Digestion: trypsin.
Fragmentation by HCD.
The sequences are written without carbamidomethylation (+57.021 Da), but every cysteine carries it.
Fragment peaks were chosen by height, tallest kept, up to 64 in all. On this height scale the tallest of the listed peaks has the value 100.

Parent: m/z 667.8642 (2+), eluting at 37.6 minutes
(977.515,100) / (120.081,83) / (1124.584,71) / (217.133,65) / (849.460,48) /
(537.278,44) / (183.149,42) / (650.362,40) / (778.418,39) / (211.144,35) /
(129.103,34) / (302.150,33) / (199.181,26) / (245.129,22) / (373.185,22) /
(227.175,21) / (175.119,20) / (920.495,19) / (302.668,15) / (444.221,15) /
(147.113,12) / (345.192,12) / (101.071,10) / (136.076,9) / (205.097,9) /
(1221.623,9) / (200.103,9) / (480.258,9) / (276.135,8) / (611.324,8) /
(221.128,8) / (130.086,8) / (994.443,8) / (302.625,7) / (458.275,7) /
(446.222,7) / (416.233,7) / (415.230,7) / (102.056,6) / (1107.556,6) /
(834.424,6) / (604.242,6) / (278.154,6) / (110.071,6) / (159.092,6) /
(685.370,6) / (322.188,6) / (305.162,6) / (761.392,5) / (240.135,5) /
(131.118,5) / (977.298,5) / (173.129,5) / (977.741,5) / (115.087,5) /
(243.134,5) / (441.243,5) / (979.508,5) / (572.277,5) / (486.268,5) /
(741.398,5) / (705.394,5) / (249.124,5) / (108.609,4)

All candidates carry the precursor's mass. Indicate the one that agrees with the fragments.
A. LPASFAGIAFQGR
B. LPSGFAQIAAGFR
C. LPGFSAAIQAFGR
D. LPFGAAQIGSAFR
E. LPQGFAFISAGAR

Answer: D
Per candidate, the matched b and y ions number 5 for A, 6 for B, 7 for C, 16 for D and 6 for E.

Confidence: 99%
Fragment annotation:
| m/z | ion |
|---|---|
| 977.52 | y10 |
| 120.08 | immonium F |
| 1124.58 | y11 |
| 217.13 | PF-CO internal |
| 849.46 | y8 |
| 537.28 | y5 |
| 183.15 | a2 |
| 650.36 | y6 |
| 778.42 | y7 |
| 211.14 | b2 |
| 302.15 | PFG internal |
| 245.13 | PF internal |
| 373.19 | PFGA internal |
| 175.12 | y1 |
| 920.50 | y9 |
| 444.22 | PFGAA internal |
| 101.07 | immonium Q |
| 205.10 | FG internal |
| 1221.62 | y12 |
| 200.10 | AQ internal |
| 480.26 | y4 |
| 276.14 | FGA internal |
| 611.32 | y12(2+) |
| 458.28 | a5 |
| 416.23 | y8-H2O(2+) |
| 415.23 | b4 |
| 1107.56 | y11-NH3 |
| 685.37 | b7 |
| 322.19 | y2 |
| 305.16 | y2-NH3 |
| 761.39 | y7-NH3 |
| 486.27 | b5 |